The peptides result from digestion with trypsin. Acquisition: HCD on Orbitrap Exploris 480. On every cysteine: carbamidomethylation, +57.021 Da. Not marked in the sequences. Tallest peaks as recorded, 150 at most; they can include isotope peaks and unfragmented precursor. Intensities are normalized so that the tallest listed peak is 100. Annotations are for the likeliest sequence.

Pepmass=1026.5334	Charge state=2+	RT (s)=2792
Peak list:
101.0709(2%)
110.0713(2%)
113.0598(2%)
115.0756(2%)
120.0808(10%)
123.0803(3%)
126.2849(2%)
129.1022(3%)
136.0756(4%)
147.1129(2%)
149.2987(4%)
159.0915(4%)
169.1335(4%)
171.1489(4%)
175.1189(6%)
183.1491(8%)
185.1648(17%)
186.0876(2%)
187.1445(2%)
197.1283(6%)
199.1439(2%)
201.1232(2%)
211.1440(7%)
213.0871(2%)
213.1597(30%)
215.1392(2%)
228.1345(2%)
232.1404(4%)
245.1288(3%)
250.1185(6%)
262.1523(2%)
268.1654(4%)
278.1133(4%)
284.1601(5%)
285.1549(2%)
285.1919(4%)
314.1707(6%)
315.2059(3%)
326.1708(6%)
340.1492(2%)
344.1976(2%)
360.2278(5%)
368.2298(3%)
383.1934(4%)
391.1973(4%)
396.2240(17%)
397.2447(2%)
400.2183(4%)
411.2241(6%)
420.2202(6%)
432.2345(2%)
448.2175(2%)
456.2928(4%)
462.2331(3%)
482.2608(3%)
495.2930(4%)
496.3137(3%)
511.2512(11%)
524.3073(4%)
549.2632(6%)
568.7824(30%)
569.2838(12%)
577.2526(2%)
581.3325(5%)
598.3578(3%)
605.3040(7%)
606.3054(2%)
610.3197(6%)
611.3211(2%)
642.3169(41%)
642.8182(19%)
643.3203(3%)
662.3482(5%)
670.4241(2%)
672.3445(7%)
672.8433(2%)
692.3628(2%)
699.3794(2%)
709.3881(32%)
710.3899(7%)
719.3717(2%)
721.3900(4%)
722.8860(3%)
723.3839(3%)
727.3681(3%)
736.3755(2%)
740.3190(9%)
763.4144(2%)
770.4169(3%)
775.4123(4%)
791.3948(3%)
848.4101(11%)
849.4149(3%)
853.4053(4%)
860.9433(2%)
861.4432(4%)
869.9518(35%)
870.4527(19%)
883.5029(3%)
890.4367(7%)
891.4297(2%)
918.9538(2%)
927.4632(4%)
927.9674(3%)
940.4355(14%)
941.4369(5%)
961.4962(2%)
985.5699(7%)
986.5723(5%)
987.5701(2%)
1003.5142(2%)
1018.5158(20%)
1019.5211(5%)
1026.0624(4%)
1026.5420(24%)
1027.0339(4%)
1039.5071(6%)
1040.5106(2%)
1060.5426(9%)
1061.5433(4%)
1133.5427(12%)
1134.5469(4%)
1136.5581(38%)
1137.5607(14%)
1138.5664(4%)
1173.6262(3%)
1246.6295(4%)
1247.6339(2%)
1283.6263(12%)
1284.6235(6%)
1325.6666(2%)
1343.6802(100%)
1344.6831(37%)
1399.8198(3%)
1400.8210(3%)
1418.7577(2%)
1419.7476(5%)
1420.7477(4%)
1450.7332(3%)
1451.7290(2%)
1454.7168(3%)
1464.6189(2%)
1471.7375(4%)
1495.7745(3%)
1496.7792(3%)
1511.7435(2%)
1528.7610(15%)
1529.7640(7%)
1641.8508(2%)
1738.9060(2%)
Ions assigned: y1 +R 175.1189, y2 +G 232.1404, y4 +ST 420.2202, y5 +E 549.2632, y6 +I 662.3482, y7 +E 791.3948, y8 +G 848.4101, y9 +L 961.4962, y10 +G 1018.5158, y11 +D 1133.5427, y12 +I 1246.6295, y13 +P 1343.6802, y13^2+ 672.3445, y14 +Q 1471.7375, y14^2+ 736.3755, y15 +G 1528.7610, y16 +L 1641.8508, y17 +P 1738.9060, y17^2+ 869.9518, y18^2+ +D 927.4632, b2 +VV 199.1439, b3 +D 314.1707, b4 +P 411.2241, b5 +L 524.3073, b6 +G 581.3325, b7 +Q 709.3881, y13-H2O 1325.6666, y14-NH3 1454.7168, y14-H2O^2+ 727.3681, y15-NH3 1511.7435, y17-H2O^2+ 860.9433, y17-NH3^2+ 861.4432, y18-NH3^2+ 918.9538, b7-NH3 692.3628, a2 171.1489, a5 496.3137, PL-CO internal 183.1491, GQ internal 186.0876, PL internal 211.1440, DP internal 213.0871, GLG internal 228.1345, PLG internal 268.1654, DPL internal 326.1708, DPLG internal 383.1934, PLGQ internal 396.2240, imm. Q 101.0709, y13^2+ iso1 672.8433, b7 iso1 710.3899, y8 iso1 849.4149, y17^2+ iso1 870.4527, y18^2+ iso1 927.9674, y10 iso1 1019.5211, y11 iso1 1134.5469, y12 iso1 1247.6339, y13 iso1 1344.6831, y15 iso1 1529.7640
Best candidate: VVDPLGQPIDGLGEIESTGR
Conf.: 0.99
Mods: none | Calculated monoisotopic mass: 2051.0535 Da | Backbone bonds with an ion: 17 of 19 | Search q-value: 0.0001 | Source protein: ATP synthase subunit alpha (atpA, D6B6V3) | Residues: 111-130 | Neutral mass: 2051.052 Da | Order not shown by the fragments: S17-T18